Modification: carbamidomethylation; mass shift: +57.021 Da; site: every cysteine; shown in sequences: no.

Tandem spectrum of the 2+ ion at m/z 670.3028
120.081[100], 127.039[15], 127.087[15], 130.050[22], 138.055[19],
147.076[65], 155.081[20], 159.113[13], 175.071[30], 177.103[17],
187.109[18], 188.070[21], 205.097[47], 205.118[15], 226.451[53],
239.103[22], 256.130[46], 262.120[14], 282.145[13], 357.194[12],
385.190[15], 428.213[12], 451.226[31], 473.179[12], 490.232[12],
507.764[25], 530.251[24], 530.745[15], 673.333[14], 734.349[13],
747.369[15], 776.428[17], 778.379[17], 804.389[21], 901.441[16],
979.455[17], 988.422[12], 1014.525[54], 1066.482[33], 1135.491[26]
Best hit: FGGGGDAGSKGPM[Oxidation]VS
Estimated probability: 0.30
Alternatives: FGGGGDAGSKGP[Oxidation]MVS [0.30]
The doubt is over which residue is modified.
Neutral mass: 1338.591 Da
Marked peaks under the best match: 120.08 (imm. F), 177.10 (a2), 187.11 (y2-H2O), 205.10 (b2), 205.12 (y2), 262.12 (b3), 473.18 (b6-H2O), 530.75 (y12-H2O 2+), 778.38 (y8), 1135.49 (b13)

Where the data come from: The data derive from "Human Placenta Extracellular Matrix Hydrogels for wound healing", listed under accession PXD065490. Sample from Homo sapiens. Recorded for this sample: material: decellularized placental extracellular matrix. Proteolysis: trypsin. Tandem mass spectra were obtained on Orbitrap Exploris 480.